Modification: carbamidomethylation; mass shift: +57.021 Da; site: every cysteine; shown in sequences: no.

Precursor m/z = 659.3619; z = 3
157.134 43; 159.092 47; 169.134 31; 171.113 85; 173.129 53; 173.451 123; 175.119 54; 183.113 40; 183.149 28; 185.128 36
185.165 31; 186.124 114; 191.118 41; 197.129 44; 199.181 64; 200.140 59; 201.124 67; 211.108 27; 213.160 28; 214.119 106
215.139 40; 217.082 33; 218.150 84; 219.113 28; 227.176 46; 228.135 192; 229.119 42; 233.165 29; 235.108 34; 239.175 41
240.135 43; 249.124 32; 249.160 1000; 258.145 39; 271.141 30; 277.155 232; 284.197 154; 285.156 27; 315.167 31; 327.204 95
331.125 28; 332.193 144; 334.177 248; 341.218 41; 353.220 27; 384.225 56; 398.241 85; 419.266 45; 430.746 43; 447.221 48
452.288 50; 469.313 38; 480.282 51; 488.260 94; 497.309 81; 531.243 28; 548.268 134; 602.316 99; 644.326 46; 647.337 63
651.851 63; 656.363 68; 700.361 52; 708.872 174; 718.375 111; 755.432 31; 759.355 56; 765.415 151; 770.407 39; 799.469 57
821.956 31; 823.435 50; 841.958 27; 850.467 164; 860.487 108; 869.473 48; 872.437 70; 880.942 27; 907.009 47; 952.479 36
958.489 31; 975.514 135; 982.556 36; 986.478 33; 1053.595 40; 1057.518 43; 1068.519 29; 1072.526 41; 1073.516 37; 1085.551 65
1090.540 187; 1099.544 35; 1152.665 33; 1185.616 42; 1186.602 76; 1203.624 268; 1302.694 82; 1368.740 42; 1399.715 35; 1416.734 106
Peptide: YLGLINVIDDK(me)AVTDNAK
Reliability: probable, 90%
PTMs: methylation on K11; Formula: C88H146N22O29; Calculated mass: 1975.0626 Da; Share of listed intensity explained: 72%; Backbone bonds with an ion: 16 of 17; Observed mass: 1975.064 Da; Order not shown by the fragments: A17-K18
Assignments: a2 = 249.160; y11 = 1203.624; b3 = 334.177; b2 = 277.155; IN internal = 228.135; y10 = 1090.540; y13^2 = 708.872; y16^2 = 850.467; LGL internal = 284.197; y14^2 = 765.415; y3 = 332.193; y9 = 975.514; y5 = 548.268; NV-28 internal = 186.124; y7 = 718.375; y8 = 860.487; NV internal = 214.119; y13 = 1416.734; y11^2 = 602.316; INV internal = 327.204; y9^2 = 488.260; LG internal = 171.113; GLIN internal = 398.241; y2 = 218.150; y12 = 1302.694; y11-17 = 1186.602; y2-17 = 201.124; LI-28 internal = 199.181; y6 = 647.337; y12^2 = 651.851; y2-18 = 200.140; y7-18 = 700.361; y4 = 447.221; y17^2 = 907.009; LI internal = 227.176; y8^2 = 430.746; ID internal = 229.119; y11-18 = 1185.616; y10-18 = 1072.526; LIN internal = 341.218; DK(me) internal = 258.145; y10-17 = 1073.516; y13-17 = 1399.715; TD internal = 217.082; y3-17 = 315.167; y9-17 = 958.489; VI-28 internal = 185.165; y15^2 = 821.956; TDN internal = 331.125; y5-17 = 531.243; VI internal = 213.160; y16-17^2 = 841.958

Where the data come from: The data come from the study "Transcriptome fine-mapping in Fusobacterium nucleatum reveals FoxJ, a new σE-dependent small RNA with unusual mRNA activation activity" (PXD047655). Sample species: Fusobacterium nucleatum subsp. nucleatum ATCC 23726. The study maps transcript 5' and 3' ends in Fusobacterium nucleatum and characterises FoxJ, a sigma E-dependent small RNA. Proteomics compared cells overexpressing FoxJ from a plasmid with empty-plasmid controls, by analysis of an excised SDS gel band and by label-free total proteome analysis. Proteins were subjected to digestion with trypsin. Instrument: Orbitrap Fusion, HCD.